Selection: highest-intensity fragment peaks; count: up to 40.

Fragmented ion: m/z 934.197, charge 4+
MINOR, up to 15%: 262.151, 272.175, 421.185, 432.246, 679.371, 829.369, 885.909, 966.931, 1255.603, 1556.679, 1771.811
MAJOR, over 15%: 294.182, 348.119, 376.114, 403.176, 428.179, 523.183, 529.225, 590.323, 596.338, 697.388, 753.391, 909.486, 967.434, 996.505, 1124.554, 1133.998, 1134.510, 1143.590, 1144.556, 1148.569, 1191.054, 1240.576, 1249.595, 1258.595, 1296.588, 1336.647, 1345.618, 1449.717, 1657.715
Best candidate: DGKPVVTPSQDMVLGNYYLTMEGADREGEGMVFK, probability 0.60
What each peak is: 1336.647: b13-H2O | 697.388: b7 | 596.338: b6 | 1124.554: b11 | 428.179: internal PSQD | 294.182: y2 | 1133.998: y20 2+ | 1296.588: y23-H2O 2+ | 1449.717: b14-H2O | 679.371: b7-H2O | 1255.603: b12 | 966.931: y17 2+

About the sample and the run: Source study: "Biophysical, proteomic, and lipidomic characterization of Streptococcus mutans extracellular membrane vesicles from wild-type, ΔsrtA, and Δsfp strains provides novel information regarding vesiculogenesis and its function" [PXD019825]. Taxonomy: Streptococcus mutans serotype C. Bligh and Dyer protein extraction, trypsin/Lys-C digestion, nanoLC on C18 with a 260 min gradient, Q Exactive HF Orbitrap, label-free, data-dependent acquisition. Experimental condition: material: cytoplasmic membrane; medium: Terleckyj defined medium; genotype: sfp deletion. The digestion used trypsin. MS/MS acquired on Q Exactive HF.